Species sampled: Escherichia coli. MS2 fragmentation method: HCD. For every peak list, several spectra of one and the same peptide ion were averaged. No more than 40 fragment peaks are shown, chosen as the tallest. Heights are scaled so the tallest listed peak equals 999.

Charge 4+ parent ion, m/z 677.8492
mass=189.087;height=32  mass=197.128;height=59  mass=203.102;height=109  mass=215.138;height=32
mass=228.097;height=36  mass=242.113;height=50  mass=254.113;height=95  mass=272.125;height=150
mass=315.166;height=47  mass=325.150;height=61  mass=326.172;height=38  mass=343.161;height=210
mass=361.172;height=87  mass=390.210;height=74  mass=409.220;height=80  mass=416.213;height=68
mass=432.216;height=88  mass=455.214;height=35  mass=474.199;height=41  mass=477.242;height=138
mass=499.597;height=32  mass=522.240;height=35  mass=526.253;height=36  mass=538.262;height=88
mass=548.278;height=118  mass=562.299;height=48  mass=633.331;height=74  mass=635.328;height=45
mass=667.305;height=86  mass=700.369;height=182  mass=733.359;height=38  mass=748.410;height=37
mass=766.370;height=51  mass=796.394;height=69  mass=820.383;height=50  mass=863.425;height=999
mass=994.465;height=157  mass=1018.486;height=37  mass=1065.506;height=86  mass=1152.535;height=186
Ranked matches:
1. ASETVNFKPTRPAPPPPTSGQASGASR, 0.90
Mods: none
Explained peaks:
y4 390.210
y5 477.242
y6 548.278
y8 733.359
y9 820.383
y11 1018.486
b13^2+ 700.369
b14^3+ 499.597
int. TVN 315.166
int. PTSG 343.161